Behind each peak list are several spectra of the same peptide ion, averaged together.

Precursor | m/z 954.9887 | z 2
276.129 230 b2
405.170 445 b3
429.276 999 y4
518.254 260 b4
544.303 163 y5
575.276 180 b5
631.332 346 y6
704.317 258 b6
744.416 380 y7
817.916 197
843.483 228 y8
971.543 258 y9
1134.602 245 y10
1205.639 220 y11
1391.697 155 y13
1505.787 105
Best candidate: FQELGEAYQVLSDPGKK (almost certain)
Mods: none
Order not fixed by the main ion series: F1-Q2, P14-K17

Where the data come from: Species: Zea mays. Dissociation method: CID.